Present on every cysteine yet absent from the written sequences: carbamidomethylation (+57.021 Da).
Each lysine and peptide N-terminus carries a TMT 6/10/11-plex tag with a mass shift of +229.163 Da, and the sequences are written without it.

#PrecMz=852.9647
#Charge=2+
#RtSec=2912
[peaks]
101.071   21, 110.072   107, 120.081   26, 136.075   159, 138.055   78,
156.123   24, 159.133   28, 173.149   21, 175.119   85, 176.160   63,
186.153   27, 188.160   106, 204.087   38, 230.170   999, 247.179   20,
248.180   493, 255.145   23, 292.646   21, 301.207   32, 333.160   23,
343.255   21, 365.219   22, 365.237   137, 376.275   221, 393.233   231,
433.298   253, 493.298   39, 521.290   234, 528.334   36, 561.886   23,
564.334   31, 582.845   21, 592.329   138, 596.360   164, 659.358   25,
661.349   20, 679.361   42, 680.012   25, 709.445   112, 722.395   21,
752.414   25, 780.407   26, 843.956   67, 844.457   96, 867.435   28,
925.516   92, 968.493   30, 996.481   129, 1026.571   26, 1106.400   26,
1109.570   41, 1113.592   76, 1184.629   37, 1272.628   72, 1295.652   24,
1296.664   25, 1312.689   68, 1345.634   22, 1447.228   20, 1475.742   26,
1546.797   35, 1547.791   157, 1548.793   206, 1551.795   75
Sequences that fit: {"YQASTSELYGK": "99%"}
Modified residues: only the fixed ones
Calculated mass: 1703.9136 Da
Mass error: +0.7 ppm
Explained intensity: 65%
Bond coverage: 10 of 10
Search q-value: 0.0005
From protein: GDP-mannose 4,6 dehydratase (GMDS, A0A669F161)
Species: Oreochromis niloticus
Cleavage: one end was not made by the enzyme
Annotation: imm(Q) at 101.071, imm(Y) at 136.075, cleaved tag at 230.170, a1 at 365.237, y1 at 376.275, b1 at 393.233, y2 at 433.298, a2 at 493.298, b2 at 521.290, a3 at 564.334, b3 at 592.329, y3 at 596.360, b4-H2O at 661.349, b4 at 679.361, y4 at 709.445, a5 at 752.414, b5 at 780.407, p-H2O 2+ at 843.956, p-NH3 2+ at 844.457, b6 at 867.435, y6 at 925.516, a7 at 968.493, b7 at 996.481, y7 at 1026.571, b8 at 1109.570, y8 at 1113.592, y9 at 1184.629, b9 at 1272.628, y10-NH3 at 1295.652, y10-NH3 isotope at 1296.664, y10 at 1312.689

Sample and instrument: Material from Oreochromis niloticus niloticus was analysed. Conditions of this sample: fraction: 10. The protease used was trypsin. The peptide ions were fragmented by HCD; the mass spectrometer was Q Exactive.